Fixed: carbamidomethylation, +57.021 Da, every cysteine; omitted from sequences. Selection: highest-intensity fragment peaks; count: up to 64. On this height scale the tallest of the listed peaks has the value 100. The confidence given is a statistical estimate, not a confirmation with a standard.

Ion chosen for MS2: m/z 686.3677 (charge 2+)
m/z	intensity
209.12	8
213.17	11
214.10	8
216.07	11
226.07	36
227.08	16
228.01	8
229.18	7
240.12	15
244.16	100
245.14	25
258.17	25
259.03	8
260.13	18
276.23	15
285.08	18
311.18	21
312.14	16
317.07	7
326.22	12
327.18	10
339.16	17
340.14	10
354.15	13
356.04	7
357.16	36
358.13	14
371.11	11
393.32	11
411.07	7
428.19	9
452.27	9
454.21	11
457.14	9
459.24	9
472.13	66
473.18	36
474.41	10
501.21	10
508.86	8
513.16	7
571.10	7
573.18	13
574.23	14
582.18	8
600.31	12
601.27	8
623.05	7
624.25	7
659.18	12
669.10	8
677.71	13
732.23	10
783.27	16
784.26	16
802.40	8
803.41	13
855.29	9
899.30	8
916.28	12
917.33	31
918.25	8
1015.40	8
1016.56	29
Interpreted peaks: 276.23 is y2 +EK; 472.13 is y4 +PV; 600.31 is y5 +K; 802.40 is y7 +AM; 1015.40 is y9 +VN; 244.16 is b2 +EN; 357.16 is b3 +I; 258.17 is y2-H2O; 454.21 is y4-H2O; 226.07 is b2-H2O; 339.16 is b3-H2O; 216.07 is a2; 428.19 is a4; 677.71 is parent-H2O++
Proposed sequence: ENIVNAMKPVEK
Match confidence: 99%
Formula: C59H102N16O19S
Monoisotopic mass: 1370.7228 Da
Precursor error: -1.4 ppm
Explained intensity: 37%
Bonds covered: 6 of 11
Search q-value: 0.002
Taxon: Bacillus subtilis

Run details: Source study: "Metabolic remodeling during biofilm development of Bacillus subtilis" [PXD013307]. The sample originates from Bacillus subtilis subsp. subtilis NCIB 3610 = ATCC 6051 = DSM 10. Sample details: strain: NCIB 3610; material: pellicle biofilm cells; time: 32 h. The digest was prepared with trypsin. Fragmentation technique: HCD. The fragment scans are low resolution (about ±0.5 m/z).